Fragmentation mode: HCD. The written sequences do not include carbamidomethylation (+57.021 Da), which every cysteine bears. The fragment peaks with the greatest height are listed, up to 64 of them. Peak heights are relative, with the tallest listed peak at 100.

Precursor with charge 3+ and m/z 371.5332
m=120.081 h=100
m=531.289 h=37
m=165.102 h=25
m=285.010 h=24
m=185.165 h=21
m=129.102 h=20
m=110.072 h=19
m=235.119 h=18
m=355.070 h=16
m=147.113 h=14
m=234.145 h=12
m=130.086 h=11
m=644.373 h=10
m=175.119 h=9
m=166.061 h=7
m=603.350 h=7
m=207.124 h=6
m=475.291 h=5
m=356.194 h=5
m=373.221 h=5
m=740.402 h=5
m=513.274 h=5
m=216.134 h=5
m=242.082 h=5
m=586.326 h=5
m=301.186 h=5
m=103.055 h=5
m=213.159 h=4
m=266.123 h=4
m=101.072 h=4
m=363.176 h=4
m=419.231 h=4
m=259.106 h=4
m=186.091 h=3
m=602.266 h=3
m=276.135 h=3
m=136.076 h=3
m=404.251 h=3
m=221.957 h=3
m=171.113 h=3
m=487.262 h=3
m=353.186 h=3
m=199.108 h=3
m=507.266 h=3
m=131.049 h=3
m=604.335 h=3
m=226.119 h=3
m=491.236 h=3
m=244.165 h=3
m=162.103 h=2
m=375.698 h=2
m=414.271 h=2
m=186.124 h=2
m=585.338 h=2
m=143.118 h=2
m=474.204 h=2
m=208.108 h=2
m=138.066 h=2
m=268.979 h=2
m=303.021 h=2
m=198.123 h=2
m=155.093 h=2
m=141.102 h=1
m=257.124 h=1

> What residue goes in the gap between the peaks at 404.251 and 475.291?
The peaks are 71.040 apart, matching alanine (A) with residue mass 71.037.

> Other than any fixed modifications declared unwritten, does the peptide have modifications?
No.

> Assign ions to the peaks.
{"101.07": "imm(Q)", "110.07": "imm(H)", "120.08": "imm(F)", "129.10": "y1-18", "130.09": "y1-17", "147.11": "y1", "216.13": "y2-18", "234.15": "y2", "257.12": "internal-QAG", "259.11": "b2-17", "276.14": "b2", "363.18": "internal-QPH", "404.25": "y4", "419.23": "y8(2+)", "475.29": "y5", "491.24": "internal-QPHQ", "585.34": "y6-18", "586.33": "y6-17", "603.35": "y6", "740.40": "y7"}

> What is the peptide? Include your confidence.
FQPHQAGLSK
Certainty: 0.99

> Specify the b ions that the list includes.
b2.

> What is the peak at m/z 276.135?
m/z 276.135 is b2: the first 2 residues (FQ), charge 1+.

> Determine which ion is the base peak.
m/z 120.081: imm(F), the immonium ion of phenylalanine.

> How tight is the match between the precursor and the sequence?
Using the theoretical m/z of 371.5331, one obtains an error of +0.3 ppm.